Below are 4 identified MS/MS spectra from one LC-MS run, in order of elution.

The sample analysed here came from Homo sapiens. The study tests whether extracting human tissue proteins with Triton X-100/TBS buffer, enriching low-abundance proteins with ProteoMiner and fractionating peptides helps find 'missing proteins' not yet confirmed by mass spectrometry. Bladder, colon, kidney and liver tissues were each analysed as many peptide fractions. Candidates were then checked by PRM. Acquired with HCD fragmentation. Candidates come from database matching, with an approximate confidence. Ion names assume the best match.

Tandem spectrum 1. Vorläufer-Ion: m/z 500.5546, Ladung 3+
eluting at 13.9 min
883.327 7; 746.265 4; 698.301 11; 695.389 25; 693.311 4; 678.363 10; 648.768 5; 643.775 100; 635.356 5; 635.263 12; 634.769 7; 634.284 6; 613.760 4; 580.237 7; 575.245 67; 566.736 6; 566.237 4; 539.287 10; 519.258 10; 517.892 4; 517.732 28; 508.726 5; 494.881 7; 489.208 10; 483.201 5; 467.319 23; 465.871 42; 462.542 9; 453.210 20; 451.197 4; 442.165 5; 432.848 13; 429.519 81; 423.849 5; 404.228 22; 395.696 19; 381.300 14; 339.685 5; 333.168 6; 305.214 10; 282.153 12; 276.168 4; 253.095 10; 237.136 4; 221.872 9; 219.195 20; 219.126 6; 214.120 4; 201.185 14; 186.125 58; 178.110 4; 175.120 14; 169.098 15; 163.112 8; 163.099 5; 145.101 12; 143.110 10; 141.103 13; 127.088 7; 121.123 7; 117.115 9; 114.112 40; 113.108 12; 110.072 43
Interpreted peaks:
175.120,y1 +R
276.168,y2 +T
404.228,y3 +Q
519.258,y4 +D
634.284,y5 +D
395.696,y6 2+ +R
453.210,y7 2+ +D
517.732,y8 2+ +E
575.245,y9 2+ +D
643.775,y10 2+ +H
429.519,y10 3+
693.311,y11 2+ +V
462.542,y11 3+
214.120,b2 +NV
508.726,y8-H2O 2+
566.237,y9-H2O 2+
566.736,y9-NH3 2+
634.769,y10-H2O 2+
635.263,y10-NH3 2+
333.168,b3-H2O
186.125,a2
494.881,p-NH3 3+
237.136,int. VH
253.095,int. HD
110.072,imm. H
Proposed sequence: NVHDEDRDDQTR - 99%
Protein's organism: Homo sapiens

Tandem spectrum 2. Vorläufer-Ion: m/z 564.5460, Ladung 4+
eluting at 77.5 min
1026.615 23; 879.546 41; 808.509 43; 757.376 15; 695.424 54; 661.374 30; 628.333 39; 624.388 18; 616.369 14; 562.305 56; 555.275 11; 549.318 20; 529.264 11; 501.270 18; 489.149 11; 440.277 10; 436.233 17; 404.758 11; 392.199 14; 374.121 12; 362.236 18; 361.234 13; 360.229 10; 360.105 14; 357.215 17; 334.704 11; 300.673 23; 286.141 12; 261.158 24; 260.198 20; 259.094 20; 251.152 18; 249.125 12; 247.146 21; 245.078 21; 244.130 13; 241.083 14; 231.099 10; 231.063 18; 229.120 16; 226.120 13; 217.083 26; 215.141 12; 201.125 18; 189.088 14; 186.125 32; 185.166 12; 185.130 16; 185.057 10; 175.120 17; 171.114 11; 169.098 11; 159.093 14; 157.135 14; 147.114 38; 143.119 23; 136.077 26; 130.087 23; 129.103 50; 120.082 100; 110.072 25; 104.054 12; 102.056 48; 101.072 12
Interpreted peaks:
147.114,y1 +K
260.198,y2 +I
624.388,y5 +NHL
695.424,y6 +A
808.509,y7 +L
404.758,y7 2+
879.546,y8 +A
440.277,y8 2+
1026.615,y9 +F
628.333,b6
129.103,y1-H2O
130.087,y1-NH3
249.125,b5-H2O 2+
286.141,int. DGL
360.105,int. DDE
374.121,int. DEE
436.233,int. LANH
489.149,int. DDEE
102.056,imm. E
110.072,imm. H
120.082,imm. F
Proposed sequence: VDKDGLLDDEEFALANHLIK - 90%
Protein's organism: Homo sapiens

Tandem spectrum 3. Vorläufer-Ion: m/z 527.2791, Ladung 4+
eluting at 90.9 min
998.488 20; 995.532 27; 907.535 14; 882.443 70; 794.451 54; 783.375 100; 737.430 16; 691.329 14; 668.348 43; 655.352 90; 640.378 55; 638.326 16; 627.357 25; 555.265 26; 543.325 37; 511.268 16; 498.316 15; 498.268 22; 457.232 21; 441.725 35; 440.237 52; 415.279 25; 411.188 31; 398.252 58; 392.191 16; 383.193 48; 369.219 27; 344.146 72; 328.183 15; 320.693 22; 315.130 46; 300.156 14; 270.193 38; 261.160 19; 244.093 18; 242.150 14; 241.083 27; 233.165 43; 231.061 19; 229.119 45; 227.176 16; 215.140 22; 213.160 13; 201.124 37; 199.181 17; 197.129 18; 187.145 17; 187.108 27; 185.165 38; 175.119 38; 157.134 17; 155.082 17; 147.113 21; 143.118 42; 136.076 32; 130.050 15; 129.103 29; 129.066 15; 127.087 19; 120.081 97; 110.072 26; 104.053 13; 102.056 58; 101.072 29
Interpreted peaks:
175.119,y1 +R
440.237,y3 +HQ
555.265,y4 +D
668.348,y5 +L
783.375,y6 +D
392.191,y6 2+
882.443,y7 +V
441.725,y7 2+
995.532,y8 +L
498.268,y8 2+
270.193,b2 +RL
398.252,b3 +Q
655.352,b5 +QE
328.183,b5 2+
998.488,b8 +LDD
127.087,b2-NH3 2+
638.326,b5-NH3
627.357,a5
344.146,int. LDD
457.232,int. LDDL
101.072,imm. Q
102.056,imm. E
110.072,imm. H
Proposed sequence: RLQQELDDLLVDLDHQR - 99%
Protein's organism: Homo sapiens

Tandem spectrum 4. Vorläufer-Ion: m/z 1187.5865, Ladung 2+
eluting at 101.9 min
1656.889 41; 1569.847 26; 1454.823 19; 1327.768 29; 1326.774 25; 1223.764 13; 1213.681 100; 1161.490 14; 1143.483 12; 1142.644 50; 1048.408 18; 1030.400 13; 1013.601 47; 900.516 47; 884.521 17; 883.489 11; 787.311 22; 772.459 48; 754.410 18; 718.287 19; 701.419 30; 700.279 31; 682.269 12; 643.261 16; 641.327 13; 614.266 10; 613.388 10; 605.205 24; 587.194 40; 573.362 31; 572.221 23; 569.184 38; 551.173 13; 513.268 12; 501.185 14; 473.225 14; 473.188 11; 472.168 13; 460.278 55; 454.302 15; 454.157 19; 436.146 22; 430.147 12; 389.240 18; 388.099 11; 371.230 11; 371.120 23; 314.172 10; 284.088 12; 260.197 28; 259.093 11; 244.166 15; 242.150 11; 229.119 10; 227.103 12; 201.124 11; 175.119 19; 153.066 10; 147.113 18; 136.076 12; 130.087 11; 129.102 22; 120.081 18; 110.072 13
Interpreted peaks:
147.113,y1 +K
260.197,y2 +L
389.240,y3 +E
460.278,y4 +A
573.362,y5 +I
701.419,y6 +Q
772.459,y7 +A
900.516,y8 +Q
1013.601,y9 +L
1142.644,y10 +E
1213.681,y11 +A
1326.774,y12 +I
1454.823,y13 +Q
1569.847,y14 +D
1656.889,y15 +S
605.205,b6
718.287,b7 +L
1048.408,b10 +SDQ
1161.490,b11 +I
129.102,y1-H2O
130.087,y1-NH3
371.230,y3-H2O
883.489,y8-NH3
284.088,b3-H2O
371.120,b4-H2O
472.168,b5-H2O
587.194,b6-H2O
700.279,b7-H2O
787.311,b8-H2O
1030.400,b10-H2O
1143.483,b11-H2O
201.124,int. LS
229.119,int. DL
242.150,int. QI
314.172,int. IAE
1327.768,y12 13C
Proposed sequence: EGDSTDLSDQIAELQAQIAELK - 99%
Protein's organism: Homo sapiens